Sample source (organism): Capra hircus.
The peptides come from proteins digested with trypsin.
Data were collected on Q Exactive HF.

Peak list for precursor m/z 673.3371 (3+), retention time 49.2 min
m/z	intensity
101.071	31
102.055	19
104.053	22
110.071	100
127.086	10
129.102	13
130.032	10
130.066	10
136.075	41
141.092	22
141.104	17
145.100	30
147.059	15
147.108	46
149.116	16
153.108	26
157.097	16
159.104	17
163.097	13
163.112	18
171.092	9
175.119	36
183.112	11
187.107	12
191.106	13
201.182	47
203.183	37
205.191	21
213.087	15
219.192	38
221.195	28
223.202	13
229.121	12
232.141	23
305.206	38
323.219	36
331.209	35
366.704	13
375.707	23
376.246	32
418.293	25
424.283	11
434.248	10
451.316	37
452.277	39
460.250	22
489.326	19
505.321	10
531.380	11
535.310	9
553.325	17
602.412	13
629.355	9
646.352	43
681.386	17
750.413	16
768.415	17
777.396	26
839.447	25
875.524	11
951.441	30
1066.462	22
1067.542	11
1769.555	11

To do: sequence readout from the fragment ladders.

With m/z 673.3371 and charge 3+, the precursor has a neutral mass of 2016.989 Da.

y fragments, read from the C-terminus, starting with one water and one proton (19.018):
y1 175.119: +156.101 = R
y2 232.141: +57.022 = G
y3 331.209: +99.068 = V
y4 460.250: +129.041 = E
y6 646.352: +186.102 = a gap that fits S + V (order open)
y7 777.396: +131.044 = M
y ion 951.441: +174.045 = perhaps S + S
y ion 1066.462: +115.021 = D
From the last y ion up to MH+: 951.53 = unidentified residues

Reading the b ions from the N-terminus, with a proton (1.007) as the start:
b1 452.277: +451.270 = F with the terminal +304.21
b2 553.325: +101.048 = T
b3 681.386: +128.061 = Q
b4 768.415: +87.029 = S
b5 839.447: +71.032 = A

b 839.447 plus y 1066.462 differs from the neutral mass plus two protons by 113.10 = L/I

These singly charged ions give only part of the sequence: (itraq8)-FTQSALD{174.045}M{186.102}EVGR. L = Leu or Ile.

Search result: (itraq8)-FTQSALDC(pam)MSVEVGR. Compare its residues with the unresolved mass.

174.045: C(pam), 174.046 by calculation
186.102: SV, 186.100 by calculation
Whole peptide: calculated 2016.992 Da, measured 2016.989.

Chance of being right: 0.90
Fragment annotation: 101.071 Q immonium; 102.055 E immonium; 104.053 M immonium; 175.119 y1; 232.141 y2; 331.209 y3; 424.283 a1; 452.277 b1; 460.250 y4; 535.310 b2-H2O; 553.325 b2; 646.352 y6; 681.386 b3; 750.413 b4-H2O; 768.415 b4; 777.396 y7; 839.447 b5; 951.441 y8; 1066.462 y9